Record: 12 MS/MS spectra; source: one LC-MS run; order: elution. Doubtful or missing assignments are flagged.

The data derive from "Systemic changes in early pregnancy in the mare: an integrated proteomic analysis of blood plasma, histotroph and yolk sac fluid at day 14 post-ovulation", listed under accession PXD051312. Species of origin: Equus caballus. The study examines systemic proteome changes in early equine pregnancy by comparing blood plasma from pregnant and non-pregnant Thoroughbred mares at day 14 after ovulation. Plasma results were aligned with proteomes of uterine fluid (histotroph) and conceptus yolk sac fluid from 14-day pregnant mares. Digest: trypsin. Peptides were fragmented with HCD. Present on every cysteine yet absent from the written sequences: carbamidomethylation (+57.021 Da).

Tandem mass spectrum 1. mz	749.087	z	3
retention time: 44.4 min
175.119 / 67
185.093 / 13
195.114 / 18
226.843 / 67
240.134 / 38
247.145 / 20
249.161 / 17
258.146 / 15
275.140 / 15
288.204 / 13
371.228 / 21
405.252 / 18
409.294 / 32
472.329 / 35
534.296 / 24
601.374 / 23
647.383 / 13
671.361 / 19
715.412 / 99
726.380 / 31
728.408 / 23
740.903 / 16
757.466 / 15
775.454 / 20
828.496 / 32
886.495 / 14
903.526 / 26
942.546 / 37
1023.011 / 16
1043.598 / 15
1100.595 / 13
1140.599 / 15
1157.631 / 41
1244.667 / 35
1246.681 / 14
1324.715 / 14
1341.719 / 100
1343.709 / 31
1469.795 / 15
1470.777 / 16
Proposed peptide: KYIEKIQPSGGTNINEALLR with an M+1 precursor - confident
PTMs: none
Fragment annotation:
175.12	y1
288.20	y2
472.33	y4
601.37	y5
715.41	y6
828.50	y7
942.55	y8
1043.60	y9
1100.60	y10
1157.63	y11
1244.67	y12
1341.72	y13
671.36	y13^2
1469.80	y14
405.25	b3
534.30	b4
903.53	b7
1140.60	y11-17
726.38	y14-18^2
275.14	b2-17
757.47	b6-18
886.50	b7-17
185.09	int(PS)
240.13	int(EK-18)
258.15	int(EK)
371.23	int(IEK)

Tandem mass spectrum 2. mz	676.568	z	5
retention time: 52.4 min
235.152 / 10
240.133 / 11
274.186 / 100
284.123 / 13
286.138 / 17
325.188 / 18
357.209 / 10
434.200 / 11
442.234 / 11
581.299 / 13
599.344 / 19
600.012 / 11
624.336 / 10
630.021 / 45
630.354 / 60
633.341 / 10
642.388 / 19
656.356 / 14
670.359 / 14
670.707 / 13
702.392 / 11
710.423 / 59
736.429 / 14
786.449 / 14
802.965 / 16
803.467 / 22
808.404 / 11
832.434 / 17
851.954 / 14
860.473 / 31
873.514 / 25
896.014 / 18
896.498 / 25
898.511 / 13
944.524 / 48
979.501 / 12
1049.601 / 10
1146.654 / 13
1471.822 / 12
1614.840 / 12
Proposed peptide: TKTETITGFQVDAVPAN[Deamidated]GQPPIQRTIKPDVR - fairly confident
PTMs: deamidation on N17
Fragment annotation:
274.19	y2
710.42	y12^2
802.97	y14^2
860.47	y15^2
896.01	y16^2
944.52	y17^2
630.02	y17^3
832.43	b8
979.50	b9
851.95	y15-17^2
442.23	b4-18
656.36	b6-18
284.12	int(PAN[Deamidated])
286.14	int(VDA)
434.20	int(TGFQ)
630.35	y17^3 13C
803.47	y14^2 13C

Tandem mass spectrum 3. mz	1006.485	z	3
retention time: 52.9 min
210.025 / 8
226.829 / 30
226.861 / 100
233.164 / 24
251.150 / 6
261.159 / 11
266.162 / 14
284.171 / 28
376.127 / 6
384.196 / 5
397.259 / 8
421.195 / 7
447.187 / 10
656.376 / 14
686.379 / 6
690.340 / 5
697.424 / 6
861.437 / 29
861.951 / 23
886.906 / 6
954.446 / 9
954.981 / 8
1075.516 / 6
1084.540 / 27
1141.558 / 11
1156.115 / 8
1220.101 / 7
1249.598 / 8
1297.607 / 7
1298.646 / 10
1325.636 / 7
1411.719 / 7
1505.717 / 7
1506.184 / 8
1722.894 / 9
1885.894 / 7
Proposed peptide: FLCTGGVNPYADPNTCRGDSGGPLIIHK with an M+1 precursor - fairly confident
PTMs: only the fixed ones
Fragment annotation:
284.17	y2
397.26	y3
861.44	y16^2
1084.54	y20^2
1141.56	y21^2
1298.65	y25^2
261.16	b2
421.20	b3
266.16	y2-18
1075.52	y20-18^2
233.16	a2
447.19	int(PYAD)

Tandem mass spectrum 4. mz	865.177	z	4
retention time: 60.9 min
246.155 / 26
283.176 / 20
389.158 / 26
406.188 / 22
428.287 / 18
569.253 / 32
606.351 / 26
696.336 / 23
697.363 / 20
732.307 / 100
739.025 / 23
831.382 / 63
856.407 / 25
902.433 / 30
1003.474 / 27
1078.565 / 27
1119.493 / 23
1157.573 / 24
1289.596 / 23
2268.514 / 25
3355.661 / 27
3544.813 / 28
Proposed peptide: ASITKDTSKSQVYLTLN[Deamidated]SLTGEDTAVYYCAR with an M+1 precursor - tentative; else ASITKDTSKSQ[Deamidated]VYLTLNSLTGEDTAVYYCAR with an M+1 precursor - doubtful
Fragment annotation (top candidate):
246.16	y2
406.19	y3
569.25	y4
732.31	y5
831.38	y6
902.43	y7
1003.47	y8
389.16	y3-17

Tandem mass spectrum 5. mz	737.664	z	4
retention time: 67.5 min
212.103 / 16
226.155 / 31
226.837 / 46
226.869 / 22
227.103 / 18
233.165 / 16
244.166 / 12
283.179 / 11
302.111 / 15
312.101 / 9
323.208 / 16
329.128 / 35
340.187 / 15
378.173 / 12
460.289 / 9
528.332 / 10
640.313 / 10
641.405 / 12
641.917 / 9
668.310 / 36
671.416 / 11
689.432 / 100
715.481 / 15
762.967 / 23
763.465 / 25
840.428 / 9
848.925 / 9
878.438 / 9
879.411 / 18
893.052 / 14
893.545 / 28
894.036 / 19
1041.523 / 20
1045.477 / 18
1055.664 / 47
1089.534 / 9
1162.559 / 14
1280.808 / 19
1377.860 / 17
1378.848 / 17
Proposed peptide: CPAPELPGGPSVFIFPPKPKDVLKISR with an M+1 precursor - fairly confident
PTMs: only the fixed ones
Fragment annotation:
715.48	y6
1055.66	y9
528.33	y9^2
1280.81	y11
1377.86	y12
689.43	y12^2
762.97	y13^2
893.05	y15^2
329.13	b3
668.31	b6
879.41	b9
1162.56	b12
1045.48	b11-18
640.31	a6
212.10	int(PGG)
226.16	int(PK)
227.10	int(PE)
323.21	int(PPK)
340.19	int(PEL)
763.47	y13^2 13C

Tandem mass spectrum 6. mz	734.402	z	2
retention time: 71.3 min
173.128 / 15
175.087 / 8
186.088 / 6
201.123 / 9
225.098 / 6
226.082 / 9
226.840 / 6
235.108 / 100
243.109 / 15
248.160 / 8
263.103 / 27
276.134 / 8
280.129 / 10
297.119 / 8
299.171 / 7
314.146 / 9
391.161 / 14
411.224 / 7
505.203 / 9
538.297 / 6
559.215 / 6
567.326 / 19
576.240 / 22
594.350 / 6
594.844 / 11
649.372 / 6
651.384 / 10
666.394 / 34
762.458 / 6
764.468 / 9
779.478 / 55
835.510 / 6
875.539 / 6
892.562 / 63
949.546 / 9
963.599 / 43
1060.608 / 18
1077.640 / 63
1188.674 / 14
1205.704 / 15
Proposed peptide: DFQNALIVRYTK - confident
PTMs: none
Cleavage: one end was not made by the enzyme
Fragment annotation:
248.16	y2
411.22	y3
567.33	y4
666.39	y5
779.48	y6
892.56	y7
963.60	y8
1077.64	y9
1205.70	y10
263.10	b2
391.16	b3
505.20	b4
576.24	b5
649.37	y5-17
762.46	y6-17
875.54	y7-17
1060.61	y9-17
1188.67	y10-17
594.35	y10-18^2
594.84	y10-17^2
559.22	b5-17
235.11	a2
186.09	int(NA)
243.11	int(QN)
276.13	int(FQ)
299.17	int(NAL)
314.15	int(QNA)

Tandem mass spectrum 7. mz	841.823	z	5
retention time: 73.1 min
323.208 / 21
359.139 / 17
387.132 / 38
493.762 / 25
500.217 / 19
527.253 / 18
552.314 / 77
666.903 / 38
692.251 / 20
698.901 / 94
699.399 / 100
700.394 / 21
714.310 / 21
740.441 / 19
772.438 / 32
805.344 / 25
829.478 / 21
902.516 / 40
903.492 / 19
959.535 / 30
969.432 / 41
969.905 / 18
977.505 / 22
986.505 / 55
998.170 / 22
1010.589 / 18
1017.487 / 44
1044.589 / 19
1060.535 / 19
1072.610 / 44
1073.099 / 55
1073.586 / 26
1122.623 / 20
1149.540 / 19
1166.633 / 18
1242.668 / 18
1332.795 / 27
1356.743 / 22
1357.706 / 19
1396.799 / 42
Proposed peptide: IVIKECGGCPTCPECLSVGPSVFIFPPKPKDVLM[Oxidation]ISR with an M+1 precursor - tentative
Fragment annotation:
1396.80	y12
698.90	y12^2
772.44	y13^2
902.52	y15^2
1072.61	y19^2
1017.49	b9
959.54	y8-18
1332.80	y12-64
666.90	y12-64^2
740.44	y13-64^2
323.21	int(PPK)
359.14	int(CPT)
387.13	int(CPE)
500.22	int(PECL)
699.40	y12^2 13C

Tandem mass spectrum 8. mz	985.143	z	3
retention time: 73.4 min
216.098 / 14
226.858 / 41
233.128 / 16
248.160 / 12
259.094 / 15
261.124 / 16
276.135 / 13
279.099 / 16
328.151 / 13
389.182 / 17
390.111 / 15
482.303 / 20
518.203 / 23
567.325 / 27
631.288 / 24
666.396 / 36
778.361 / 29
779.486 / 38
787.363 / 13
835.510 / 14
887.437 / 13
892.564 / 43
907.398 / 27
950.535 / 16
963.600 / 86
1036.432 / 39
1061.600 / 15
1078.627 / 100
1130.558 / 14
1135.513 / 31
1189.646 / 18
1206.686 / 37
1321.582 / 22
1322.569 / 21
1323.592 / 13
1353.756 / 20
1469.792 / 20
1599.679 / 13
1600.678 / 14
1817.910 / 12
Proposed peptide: KNCDLFEEVGEYDFQN[Deamidated]ALIVRYTK with an M+1 precursor - fairly confident
PTMs: deamidation on N16
Fragment annotation:
248.16	y2
567.33	y4
666.40	y5
779.49	y6
892.56	y7
963.60	y8
482.30	y8^2
1078.63	y9
1206.69	y10
1353.76	y11
1817.91	y15
518.20	b4
631.29	b5
778.36	b6
907.40	b7
1036.43	b8
1135.51	b9
1321.58	b11
1599.68	b13
1061.60	y9-17
1189.65	y10-17
259.09	int(EE)
276.14	int(FQ)
279.10	int(YD)
390.11	int(NCD)
1600.68	b13 13C

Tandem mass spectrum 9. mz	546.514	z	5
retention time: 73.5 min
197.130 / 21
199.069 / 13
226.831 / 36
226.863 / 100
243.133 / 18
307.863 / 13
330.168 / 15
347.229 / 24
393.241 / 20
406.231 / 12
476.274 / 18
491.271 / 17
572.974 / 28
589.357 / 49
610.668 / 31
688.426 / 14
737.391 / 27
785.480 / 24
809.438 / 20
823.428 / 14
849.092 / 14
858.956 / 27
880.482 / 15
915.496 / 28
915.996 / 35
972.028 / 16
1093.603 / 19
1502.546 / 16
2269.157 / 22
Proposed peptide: ALSEKAHPALEDLRQGLLPVLESLK with an M+1 precursor - fairly confident
PTMs: none
Fragment annotation:
347.23	y3
476.27	y4
589.36	y5
688.43	y6
785.48	y7
393.24	y7^2
737.39	b7
858.96	b16^2
572.97	b16^3
915.50	b17^2
610.67	b17^3
972.03	b18^2
197.13	int(PV)
243.13	int(LE)
330.17	int(LSE)
916.00	b17^2 13C

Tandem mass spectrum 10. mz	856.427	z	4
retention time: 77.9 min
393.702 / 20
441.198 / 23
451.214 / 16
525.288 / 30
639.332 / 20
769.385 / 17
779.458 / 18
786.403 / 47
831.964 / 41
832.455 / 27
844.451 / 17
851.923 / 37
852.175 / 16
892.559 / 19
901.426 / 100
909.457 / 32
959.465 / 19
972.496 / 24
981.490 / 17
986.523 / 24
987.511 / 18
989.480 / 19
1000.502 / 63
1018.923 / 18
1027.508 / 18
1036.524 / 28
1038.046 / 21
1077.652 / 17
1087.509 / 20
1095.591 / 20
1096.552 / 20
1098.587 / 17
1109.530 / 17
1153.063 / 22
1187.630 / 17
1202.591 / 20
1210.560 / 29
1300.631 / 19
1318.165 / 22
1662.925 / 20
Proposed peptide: QTVEAMKTILDDLRTEDQFSVVDFNHNVR with an M+2 precursor - tentative
Fragment annotation:
525.29	y4
639.33	y5
786.40	y6
393.70	y6^2
901.43	y7
451.21	y7^2
1000.50	y8
1318.17	b23^2
769.39	y6-17
1087.51	y18-17^2
441.20	b4-17
1098.59	b10-17
1109.53	b19-17^2
1153.06	b20-17^2
1202.59	b21-17^2

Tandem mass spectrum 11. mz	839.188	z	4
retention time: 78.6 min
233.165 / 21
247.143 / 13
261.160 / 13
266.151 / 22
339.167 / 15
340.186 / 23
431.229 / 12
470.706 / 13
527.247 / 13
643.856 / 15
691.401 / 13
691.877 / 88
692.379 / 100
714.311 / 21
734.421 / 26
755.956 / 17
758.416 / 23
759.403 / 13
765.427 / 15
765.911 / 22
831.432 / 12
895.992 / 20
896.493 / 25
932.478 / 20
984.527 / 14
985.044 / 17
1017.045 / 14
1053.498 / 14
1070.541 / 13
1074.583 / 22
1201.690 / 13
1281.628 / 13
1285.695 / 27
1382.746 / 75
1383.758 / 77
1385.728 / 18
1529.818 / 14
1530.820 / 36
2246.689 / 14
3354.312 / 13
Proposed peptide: CPKCPAPELLGGPSVFIFPPNPKDTLMITR with an M+1 precursor - fairly confident
PTMs: only the fixed ones
Fragment annotation:
734.42	y6
1285.70	y11
1382.75	y12
691.88	y12^2
1529.82	y13
714.31	b6
470.71	b8^2
1053.50	b9
527.25	b9^2
831.43	y7-18
266.15	int(PAP)
340.19	int(PEL)
431.23	int(PSVF)
692.38	y12^2 13C
1383.76	y12 13C
1530.82	y13 13C

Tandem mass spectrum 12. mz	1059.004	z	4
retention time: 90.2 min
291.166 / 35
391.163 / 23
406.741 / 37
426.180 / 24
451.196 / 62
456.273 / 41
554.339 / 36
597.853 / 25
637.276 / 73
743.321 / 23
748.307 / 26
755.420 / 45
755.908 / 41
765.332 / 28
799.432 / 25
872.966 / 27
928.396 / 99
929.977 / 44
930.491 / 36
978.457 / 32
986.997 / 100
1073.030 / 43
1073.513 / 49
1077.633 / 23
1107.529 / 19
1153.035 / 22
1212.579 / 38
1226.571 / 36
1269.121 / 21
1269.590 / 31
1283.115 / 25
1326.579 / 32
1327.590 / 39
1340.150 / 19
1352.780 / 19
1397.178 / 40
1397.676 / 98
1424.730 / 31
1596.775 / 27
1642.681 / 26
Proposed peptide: RVVRATEVPVSWESFN[Deamidated]NGDCFILDLGNNIYQWCGSK with an M+1 precursor - tentative; else RVVRATEVPVSWESFNN[Deamidated]GDCFILDLGNNIYQWCGSK with an M+1 precursor - doubtful
Fragment annotation (top candidate):
291.17	y3
451.20	y4
637.28	y5
765.33	y6
928.40	y7
1326.58	y11
406.74	b7^2
456.27	b8^2
554.34	b10^2
597.85	b11^2
755.42	b13^2
929.98	b16^2
987.00	b17^2
1073.03	b19^2
1153.04	b20^2
1226.57	b21^2
1283.12	b22^2
1397.18	b24^2
748.31	y6-17
1327.59	y11 13C
1397.68	b24^2 13C